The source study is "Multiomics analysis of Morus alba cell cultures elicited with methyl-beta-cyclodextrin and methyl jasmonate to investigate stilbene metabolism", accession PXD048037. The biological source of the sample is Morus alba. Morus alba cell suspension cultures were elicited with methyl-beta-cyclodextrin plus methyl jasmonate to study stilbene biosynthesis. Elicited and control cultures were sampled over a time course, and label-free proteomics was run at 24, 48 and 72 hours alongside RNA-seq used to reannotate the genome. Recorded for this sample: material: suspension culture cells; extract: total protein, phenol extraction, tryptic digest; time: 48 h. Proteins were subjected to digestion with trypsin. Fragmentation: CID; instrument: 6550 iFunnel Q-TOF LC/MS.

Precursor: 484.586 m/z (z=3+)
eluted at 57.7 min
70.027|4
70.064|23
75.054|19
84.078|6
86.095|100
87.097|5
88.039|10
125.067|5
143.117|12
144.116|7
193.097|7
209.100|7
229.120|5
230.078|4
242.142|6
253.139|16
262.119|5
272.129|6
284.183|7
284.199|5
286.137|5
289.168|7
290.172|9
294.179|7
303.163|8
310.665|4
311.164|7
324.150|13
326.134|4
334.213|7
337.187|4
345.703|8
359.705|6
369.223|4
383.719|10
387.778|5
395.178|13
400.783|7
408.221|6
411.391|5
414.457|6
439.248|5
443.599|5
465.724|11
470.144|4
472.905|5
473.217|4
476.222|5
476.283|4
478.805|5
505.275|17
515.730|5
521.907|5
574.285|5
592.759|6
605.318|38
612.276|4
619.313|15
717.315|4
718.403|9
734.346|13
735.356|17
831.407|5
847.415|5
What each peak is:
- y2+ +FK, 294.179
- y3+ +N, 408.221
- y4+ +P, 505.275
- y4++, 253.139
- y5+ +N, 619.313
- y6+ +D, 734.346
- y7+ +I, 847.415
- b2+ +WH, 324.150
- b3+ +A, 395.178
- b5+ +PL, 605.318
- b5++, 303.163
- b6+ +I, 718.403
- b6++, 359.705
- y6-NH3+, 717.315
- b8-NH3++, 465.724
- HA internal, 209.100
- ID internal, 229.120
- DN internal, 230.078
- NF internal, 262.119
- imm P, 70.064
- imm L/I, 86.095
- imm D, 88.039
- imm L/I isotope, 87.097
Proposed sequence: WHAPLIDNPNFK 99%
Modified residues: none; Molecular formula: C69H98N18O17; Measured neutral mass: 1450.736 Da